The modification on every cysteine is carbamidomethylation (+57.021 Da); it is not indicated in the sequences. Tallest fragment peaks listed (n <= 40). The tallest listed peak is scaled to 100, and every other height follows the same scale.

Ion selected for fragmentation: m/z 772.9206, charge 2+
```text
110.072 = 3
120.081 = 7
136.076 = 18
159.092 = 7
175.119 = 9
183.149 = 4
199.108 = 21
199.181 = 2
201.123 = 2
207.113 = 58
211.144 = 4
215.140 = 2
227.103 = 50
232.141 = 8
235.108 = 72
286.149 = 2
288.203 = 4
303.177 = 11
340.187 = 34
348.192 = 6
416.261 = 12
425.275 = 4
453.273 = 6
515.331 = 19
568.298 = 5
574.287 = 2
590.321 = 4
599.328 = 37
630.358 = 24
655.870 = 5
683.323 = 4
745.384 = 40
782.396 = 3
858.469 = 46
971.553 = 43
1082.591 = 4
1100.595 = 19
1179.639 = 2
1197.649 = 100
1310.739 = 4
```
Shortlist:
1) AYLPELLDDVLAGR | 0.99
Calculated monoisotopic mass: 1543.8246 Da
Precursor mass error: +1.3 ppm
Protein: Zn-containing alcohol dehydrogenase (FRAAL4829, Q0RGB8)
Organism: Frankia alni
Neutral mass: 1543.827 Da
Assigned peaks:
m/z 1197.649: y11
m/z 235.108: b2
m/z 207.113: a2
m/z 227.103: int(PE)
m/z 858.469: y8
m/z 971.553: y9
m/z 745.384: y7
m/z 599.328: y11²⁺
m/z 340.187: int(LPE)
m/z 630.358: y6
m/z 199.108: int(PE-CO)
m/z 1100.595: y10
m/z 515.331: y5
m/z 136.076: Y immonium
m/z 416.261: y4
m/z 303.177: y3
m/z 175.119: y1
m/z 232.141: y2
m/z 453.273: int(LPEL)
m/z 348.192: b3
m/z 568.298: int(PELLD)
m/z 655.870: y12²⁺
m/z 590.321: y11-H2O²⁺
m/z 683.323: int(PELLDD)
m/z 1310.739: y12
m/z 1082.591: y10-H2O
m/z 183.149: int(LP-CO)
m/z 211.144: int(LP)
m/z 1179.639: y11-H2O
m/z 574.287: b5
m/z 286.149: y3-NH3

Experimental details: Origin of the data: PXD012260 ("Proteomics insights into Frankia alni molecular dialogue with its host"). Sample origin: Frankia alni ACN14a. Experimental condition: strain: ACN14a. The peptides result from digestion with trypsin. The experiment used Q Exactive as its mass spectrometer.